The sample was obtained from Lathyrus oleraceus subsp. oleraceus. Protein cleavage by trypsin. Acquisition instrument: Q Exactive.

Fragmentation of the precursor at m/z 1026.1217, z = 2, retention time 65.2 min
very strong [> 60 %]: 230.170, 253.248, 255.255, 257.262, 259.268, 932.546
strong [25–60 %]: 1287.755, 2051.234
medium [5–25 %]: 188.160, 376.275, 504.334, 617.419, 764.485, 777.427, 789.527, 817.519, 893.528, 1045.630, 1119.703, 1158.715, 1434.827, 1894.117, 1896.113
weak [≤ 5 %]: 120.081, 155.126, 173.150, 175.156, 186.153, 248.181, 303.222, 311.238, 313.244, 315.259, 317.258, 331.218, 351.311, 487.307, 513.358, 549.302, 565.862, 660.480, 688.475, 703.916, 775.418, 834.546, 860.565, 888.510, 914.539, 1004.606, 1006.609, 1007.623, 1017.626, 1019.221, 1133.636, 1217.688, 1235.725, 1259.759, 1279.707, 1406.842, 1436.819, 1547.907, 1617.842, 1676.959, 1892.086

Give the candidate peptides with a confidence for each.
(tmt)-TK(tmt)EDIIEFIQK(tmt)
Match confidence: firm, 99%

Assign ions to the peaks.
120.081 [imm(F)]; 230.170 [intact tag]; 303.222 [a1]; 331.218 [b1]; 376.275 [y1]; 487.307 [y2-NH3]; 504.334 [y2]; 617.419 [y3]; 660.480 [a2]; 688.475 [b2]; 764.485 [y4]; 789.527 [a3]; 817.519 [b3]; 893.528 [y5]; 914.539 [b4-H2O]; 932.546 [b4]; 1006.609 [y6]; 1045.630 [b5]; 1119.703 [y7]; 1158.715 [b6]; 1217.688 [y8-NH3]; 1259.759 [a7]; 1287.755 [b7]; 1434.827 [b8]; 1547.907 [b9]; 2051.234 [prec]

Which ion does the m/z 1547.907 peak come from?
That's b9 at m/z 1547.907, in other words the first 9 residues (TKEDIIEFI), charge 1+.

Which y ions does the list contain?
y1, y2, y3, y4, y5, y6 and y7.